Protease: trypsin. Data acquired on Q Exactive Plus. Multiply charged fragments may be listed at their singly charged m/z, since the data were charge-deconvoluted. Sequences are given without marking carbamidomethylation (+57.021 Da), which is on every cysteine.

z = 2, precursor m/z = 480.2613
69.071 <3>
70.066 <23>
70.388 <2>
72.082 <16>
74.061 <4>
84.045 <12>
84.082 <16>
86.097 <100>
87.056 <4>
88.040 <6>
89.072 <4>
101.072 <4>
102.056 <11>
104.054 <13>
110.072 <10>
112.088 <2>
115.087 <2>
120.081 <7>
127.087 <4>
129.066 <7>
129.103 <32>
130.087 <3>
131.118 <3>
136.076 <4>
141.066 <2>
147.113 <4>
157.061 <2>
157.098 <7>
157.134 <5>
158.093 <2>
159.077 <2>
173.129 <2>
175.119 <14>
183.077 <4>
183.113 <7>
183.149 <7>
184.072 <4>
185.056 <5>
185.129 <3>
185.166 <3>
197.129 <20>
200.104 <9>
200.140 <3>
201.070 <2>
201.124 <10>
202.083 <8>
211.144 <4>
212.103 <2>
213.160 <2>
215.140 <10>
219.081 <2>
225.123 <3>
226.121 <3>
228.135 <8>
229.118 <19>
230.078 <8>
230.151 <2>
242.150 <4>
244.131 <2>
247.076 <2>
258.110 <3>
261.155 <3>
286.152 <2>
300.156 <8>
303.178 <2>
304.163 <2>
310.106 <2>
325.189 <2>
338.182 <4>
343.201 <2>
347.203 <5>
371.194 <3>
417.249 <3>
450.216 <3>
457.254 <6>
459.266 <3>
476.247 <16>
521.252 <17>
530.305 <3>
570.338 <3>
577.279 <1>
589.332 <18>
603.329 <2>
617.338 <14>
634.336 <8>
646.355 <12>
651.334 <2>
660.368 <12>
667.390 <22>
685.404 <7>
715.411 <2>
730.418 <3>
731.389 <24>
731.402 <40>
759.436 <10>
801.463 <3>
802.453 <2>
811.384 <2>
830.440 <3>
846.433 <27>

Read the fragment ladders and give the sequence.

A precursor at m/z 480.2613 with charge 2+ means a neutral mass of 958.508 Da.

The y-ion series, read from the C-terminus, with a start of 19.018 (water plus a proton):
y1 175.119: +156.101 = R
y3 347.203: +172.084 = a gap that may be A + T (this step gives no order)
y4 476.247: +129.044 = E
y5 589.332: +113.085 = L/I
y6 660.368: +71.036 = A
y7 731.402: +71.034 = A
y8 846.433: +115.031 = D
Step from the last y ion to MH+: 113.08 = L/I

b ions read from the N-terminal end; the starting point is a proton (1.007):
b2 229.118: +228.111 = a gap that may be D + L/I, or E + V, or M + P (this step gives no order)
b3 300.156: +71.038 = A
b4 371.194: +71.038 = A

These singly charged ions give only part of the sequence: LDAALE[gap 172.084]R. Any L could be I.

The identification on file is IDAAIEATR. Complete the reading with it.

- AT: calculated 172.085, observed 172.084
The whole peptide comes to 958.508 Da, against 958.508 measured.

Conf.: confident, 99%
Annotation:
imm. T 74.061
imm. E-H2O 84.045
imm. L/I 86.097
imm. D 88.040
imm. E 102.056
imm. R-NH3 112.088
y1-NH3+ 158.093
y1+ 175.119
a2+ 201.124
b2+ 229.118
int. DAA 258.110
b3+ 300.156
a4+ 343.201
y3+ 347.203
b4+ 371.194
y4+ 476.247
y5+ 589.332
y6+ 660.368
y7+ 731.402
y8+ 846.433